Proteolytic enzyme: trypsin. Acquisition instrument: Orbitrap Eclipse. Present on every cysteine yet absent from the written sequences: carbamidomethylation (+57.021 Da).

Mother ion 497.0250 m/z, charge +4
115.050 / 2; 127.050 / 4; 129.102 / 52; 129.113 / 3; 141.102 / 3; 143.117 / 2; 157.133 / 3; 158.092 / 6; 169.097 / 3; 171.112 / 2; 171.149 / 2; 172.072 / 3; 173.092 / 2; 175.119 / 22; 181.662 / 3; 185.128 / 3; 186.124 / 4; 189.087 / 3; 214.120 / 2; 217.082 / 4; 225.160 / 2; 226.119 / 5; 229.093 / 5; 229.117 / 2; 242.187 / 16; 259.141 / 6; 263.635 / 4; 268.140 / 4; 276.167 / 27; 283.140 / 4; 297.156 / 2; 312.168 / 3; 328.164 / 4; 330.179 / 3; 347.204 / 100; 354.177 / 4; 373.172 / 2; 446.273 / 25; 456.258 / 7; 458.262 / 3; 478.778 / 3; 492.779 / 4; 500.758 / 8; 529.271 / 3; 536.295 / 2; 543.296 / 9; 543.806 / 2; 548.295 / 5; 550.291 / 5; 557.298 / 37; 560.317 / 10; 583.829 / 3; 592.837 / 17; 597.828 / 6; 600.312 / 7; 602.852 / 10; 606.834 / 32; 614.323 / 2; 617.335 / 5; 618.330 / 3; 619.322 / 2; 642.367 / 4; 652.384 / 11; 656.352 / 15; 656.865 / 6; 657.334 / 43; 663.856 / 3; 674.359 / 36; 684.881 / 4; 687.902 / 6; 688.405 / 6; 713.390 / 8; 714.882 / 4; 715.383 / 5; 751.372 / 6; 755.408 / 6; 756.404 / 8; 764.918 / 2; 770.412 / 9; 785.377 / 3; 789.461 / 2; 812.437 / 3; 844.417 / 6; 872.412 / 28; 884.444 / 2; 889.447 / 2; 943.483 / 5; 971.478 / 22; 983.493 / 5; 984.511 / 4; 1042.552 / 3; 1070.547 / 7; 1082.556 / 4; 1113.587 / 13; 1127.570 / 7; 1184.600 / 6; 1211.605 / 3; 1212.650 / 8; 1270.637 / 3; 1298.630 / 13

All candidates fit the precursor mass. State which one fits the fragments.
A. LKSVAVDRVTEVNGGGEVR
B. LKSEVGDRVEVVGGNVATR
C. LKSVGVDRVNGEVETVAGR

Answer: B

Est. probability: 98%
Peaks accounted for: 115.050 = internal GG | 129.113 = R immonium | 143.117 = internal VA-28 | 158.092 = y1-17 | 171.112 = internal VA | 172.072 = internal GN | 173.092 = internal AT | 175.119 = y1 | 186.124 = internal NV-28 | 189.087 = internal SE-28 | 214.120 = internal NV | 217.082 = internal SE | 225.160 = b2-17 | 229.093 = internal GGN | 229.117 = internal EV | 242.187 = b2 | 259.141 = y2-17 | 276.167 = y2 | 328.164 = internal VGGN | 330.179 = y3-17 | 347.204 = y3 | 373.172 = internal SEVG | 446.273 = y4 | 458.262 = b4 | 492.779 = b9^2+ | 548.295 = b10-18^2+ | 557.298 = b10^2+ | 560.317 = y5 | 597.828 = b11-18^2+ | 600.312 = y6-17 | 606.834 = b11^2+ | 617.335 = y6 | 656.352 = y7-18 | 657.334 = y7-17 | 674.359 = y7 | 684.881 = b13^2+ | 713.390 = b14^2+ | 714.882 = y14^2+ | 715.383 = y14^2+ isotope | 756.404 = y8-17 | 770.412 = b15^2+ | 984.511 = y10-17 | 1113.587 = b10 | 1212.650 = b11